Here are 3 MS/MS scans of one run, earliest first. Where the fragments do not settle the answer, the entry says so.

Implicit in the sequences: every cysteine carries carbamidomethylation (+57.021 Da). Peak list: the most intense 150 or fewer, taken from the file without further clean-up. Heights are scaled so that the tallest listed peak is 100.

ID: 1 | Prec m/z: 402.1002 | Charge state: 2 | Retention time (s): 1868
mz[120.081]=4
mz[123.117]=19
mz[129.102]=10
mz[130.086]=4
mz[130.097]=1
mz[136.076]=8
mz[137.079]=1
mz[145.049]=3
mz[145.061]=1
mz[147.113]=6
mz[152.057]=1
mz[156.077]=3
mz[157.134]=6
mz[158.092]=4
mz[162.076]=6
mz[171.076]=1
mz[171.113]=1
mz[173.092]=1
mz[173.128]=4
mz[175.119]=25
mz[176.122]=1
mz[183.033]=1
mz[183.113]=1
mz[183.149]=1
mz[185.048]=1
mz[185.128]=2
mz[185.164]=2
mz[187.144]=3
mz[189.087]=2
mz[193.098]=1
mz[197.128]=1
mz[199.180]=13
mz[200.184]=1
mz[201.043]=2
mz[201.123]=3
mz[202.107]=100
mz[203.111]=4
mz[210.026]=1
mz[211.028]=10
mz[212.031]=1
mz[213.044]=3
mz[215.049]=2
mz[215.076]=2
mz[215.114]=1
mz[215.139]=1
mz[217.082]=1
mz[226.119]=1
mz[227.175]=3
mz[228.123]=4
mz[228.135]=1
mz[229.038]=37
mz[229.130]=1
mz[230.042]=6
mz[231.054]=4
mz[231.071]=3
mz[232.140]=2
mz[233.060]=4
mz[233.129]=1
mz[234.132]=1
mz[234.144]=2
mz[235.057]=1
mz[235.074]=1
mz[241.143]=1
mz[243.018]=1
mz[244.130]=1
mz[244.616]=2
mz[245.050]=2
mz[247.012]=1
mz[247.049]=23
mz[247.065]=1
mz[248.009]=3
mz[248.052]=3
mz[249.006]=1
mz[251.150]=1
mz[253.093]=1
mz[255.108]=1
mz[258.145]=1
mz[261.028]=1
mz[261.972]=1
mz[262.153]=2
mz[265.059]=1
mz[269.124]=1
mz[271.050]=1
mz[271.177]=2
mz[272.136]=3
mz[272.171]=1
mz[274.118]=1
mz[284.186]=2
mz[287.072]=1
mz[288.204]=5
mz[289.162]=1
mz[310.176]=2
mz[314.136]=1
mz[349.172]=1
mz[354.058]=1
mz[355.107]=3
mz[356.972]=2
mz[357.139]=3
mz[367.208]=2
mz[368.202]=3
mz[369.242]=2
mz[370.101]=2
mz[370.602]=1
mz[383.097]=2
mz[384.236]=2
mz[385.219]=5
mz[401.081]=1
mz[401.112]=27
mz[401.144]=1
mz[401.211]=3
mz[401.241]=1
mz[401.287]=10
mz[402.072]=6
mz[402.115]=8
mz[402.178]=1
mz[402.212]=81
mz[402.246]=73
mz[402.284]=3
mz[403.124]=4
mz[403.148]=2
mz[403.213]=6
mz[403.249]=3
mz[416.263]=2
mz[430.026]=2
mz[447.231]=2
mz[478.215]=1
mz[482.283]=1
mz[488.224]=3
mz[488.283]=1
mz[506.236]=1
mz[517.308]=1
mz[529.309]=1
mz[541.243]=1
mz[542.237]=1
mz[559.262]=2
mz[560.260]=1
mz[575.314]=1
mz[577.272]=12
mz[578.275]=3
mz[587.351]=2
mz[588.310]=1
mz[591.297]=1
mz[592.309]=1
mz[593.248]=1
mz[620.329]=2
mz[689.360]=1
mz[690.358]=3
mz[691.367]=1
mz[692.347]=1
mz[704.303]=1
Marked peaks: nothing assigned
Peptide: none found
Measured neutral mass: 802.186 Da

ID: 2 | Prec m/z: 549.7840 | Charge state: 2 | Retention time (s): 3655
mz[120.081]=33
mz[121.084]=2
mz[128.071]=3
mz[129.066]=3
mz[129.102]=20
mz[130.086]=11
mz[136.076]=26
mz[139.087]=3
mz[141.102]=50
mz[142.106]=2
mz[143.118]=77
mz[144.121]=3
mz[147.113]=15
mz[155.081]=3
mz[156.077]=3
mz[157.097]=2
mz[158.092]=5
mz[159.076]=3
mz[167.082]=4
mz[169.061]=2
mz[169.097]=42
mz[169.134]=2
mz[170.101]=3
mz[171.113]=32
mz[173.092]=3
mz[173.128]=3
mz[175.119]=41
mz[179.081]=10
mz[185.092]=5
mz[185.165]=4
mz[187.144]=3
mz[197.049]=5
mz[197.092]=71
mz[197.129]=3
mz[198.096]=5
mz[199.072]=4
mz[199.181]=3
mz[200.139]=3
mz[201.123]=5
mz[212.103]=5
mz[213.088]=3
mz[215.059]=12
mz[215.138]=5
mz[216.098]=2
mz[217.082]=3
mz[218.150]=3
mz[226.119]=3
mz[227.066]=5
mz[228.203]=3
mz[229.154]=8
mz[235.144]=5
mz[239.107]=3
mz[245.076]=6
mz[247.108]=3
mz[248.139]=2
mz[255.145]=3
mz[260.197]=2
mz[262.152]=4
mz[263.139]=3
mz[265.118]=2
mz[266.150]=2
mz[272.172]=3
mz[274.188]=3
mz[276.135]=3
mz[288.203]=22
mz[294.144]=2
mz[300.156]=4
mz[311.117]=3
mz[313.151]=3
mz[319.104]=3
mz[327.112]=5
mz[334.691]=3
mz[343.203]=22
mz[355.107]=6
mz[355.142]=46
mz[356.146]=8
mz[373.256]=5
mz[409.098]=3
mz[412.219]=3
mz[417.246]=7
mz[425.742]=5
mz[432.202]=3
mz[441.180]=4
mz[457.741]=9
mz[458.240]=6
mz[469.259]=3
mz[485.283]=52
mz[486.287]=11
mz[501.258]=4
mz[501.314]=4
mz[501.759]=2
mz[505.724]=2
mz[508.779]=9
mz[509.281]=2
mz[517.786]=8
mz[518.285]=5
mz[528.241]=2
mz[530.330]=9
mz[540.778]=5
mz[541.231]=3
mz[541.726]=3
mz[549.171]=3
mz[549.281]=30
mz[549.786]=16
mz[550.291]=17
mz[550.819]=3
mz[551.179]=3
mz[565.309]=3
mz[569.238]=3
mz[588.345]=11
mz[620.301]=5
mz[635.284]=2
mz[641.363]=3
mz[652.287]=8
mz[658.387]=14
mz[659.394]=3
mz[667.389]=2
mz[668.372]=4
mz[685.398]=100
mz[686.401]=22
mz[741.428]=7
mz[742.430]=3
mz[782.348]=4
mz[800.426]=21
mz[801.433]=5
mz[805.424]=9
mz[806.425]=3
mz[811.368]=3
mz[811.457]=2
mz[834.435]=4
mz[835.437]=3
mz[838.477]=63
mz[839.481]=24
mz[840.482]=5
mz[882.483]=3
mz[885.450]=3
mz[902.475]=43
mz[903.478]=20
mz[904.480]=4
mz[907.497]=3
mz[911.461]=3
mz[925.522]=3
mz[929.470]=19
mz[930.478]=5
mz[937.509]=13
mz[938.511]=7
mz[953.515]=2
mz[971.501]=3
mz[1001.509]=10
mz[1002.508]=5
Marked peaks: nothing assigned
Peptide: no confident match
Measured neutral mass: 1097.553 Da

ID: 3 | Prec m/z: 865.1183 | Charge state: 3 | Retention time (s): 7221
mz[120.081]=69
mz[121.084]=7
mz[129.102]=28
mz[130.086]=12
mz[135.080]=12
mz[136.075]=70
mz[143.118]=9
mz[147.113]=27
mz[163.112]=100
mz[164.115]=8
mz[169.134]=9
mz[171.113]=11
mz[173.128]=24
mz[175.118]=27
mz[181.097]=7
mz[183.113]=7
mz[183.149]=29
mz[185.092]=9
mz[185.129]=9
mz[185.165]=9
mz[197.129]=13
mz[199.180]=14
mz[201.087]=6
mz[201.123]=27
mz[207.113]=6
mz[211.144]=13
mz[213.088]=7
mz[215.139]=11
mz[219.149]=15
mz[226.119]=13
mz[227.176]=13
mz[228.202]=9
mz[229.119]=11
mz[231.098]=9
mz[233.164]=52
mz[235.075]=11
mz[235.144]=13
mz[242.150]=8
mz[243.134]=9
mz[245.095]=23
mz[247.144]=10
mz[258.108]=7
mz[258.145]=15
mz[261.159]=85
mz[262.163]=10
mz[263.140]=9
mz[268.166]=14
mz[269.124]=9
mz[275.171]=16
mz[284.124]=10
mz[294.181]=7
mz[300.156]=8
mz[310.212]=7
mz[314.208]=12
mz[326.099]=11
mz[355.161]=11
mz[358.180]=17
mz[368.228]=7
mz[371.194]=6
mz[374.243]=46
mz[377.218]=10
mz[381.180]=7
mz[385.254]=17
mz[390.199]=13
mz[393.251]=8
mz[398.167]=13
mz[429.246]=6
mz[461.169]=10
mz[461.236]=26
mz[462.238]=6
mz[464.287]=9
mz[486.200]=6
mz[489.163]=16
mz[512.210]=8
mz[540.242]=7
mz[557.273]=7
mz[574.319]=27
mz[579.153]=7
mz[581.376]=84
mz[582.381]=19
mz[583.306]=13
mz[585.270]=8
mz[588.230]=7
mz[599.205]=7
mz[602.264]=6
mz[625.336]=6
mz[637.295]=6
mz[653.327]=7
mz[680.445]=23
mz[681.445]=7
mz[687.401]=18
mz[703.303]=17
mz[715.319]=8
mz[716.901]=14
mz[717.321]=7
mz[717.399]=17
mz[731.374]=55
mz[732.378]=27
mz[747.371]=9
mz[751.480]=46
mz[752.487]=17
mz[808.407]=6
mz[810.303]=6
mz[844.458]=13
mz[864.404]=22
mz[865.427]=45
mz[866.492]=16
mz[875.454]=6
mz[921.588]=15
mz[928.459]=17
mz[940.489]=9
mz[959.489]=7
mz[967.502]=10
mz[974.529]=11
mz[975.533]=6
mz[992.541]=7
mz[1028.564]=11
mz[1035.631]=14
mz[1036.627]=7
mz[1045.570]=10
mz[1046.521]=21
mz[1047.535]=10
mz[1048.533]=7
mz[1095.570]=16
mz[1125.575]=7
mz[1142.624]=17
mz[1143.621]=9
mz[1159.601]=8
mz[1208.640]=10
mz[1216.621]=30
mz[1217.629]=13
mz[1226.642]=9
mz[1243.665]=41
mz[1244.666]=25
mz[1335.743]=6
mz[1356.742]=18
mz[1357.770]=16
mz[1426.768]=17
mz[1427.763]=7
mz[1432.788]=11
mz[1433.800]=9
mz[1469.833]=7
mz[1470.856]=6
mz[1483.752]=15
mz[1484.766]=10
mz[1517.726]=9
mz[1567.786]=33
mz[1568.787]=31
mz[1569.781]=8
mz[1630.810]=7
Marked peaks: nothing assigned
Peptide: none found
Measured neutral mass: 2592.333 Da

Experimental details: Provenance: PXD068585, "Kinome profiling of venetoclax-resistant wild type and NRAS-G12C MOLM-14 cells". The sample comes from Homo sapiens. Sample conditions: strain: MOLM-14; material: cells; genotype: NRAS G12C; extract: multiplexed kinase inhibitor bead enrichment. The digestion used trypsin. How were the spectra acquired? On Q Exactive HF, using HCD.